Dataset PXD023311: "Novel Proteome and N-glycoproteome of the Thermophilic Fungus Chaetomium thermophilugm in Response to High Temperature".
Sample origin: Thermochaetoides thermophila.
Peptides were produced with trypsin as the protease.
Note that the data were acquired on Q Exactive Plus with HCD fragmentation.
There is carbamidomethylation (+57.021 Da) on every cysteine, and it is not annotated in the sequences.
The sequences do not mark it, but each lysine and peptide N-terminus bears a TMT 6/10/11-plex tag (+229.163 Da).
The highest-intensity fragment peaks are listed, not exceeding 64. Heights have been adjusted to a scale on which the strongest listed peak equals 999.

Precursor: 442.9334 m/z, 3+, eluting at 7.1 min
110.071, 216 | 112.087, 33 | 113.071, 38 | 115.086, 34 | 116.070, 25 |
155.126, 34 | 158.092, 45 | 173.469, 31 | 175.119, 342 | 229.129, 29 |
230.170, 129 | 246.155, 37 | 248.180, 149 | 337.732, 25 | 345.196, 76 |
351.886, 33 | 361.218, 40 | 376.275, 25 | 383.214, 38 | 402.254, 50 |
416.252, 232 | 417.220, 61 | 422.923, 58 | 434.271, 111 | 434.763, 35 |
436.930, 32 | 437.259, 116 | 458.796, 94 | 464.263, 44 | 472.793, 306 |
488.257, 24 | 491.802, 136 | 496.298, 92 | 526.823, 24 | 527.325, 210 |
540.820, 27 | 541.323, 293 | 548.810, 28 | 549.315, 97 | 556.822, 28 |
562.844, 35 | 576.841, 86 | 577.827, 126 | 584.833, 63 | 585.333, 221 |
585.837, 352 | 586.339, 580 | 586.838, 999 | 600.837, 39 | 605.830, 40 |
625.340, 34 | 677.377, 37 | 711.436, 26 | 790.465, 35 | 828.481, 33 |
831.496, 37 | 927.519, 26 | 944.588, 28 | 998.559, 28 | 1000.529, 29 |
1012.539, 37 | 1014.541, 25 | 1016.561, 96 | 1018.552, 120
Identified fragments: y1 175.119, y2 246.155, y3 383.214, y4 496.298, y5 625.340, y6(2+) 491.802, b1 345.196, b3 831.496, b3(2+) 416.252, b4 944.588, b4(2+) 472.793, b5(2+) 541.323, b6(2+) 576.841, y1-17 158.092, y2-17 229.129, precursor-18(3+) 436.930, precursor-17(3+) 437.259, imm(H) 110.071, imm(R-17) 112.087, tag ion 230.170
Rank 1: DKELHAR
Match confidence: 99%
Modifications: only the fixed ones | Molecular formula: C52[13C]8H101N15[15N]2O16 | Intensity explained: 35% | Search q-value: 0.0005 | Species: Chaetomium thermophilum | Precursor neutral mass: 1325.778 Da | Order not shown by the fragments: none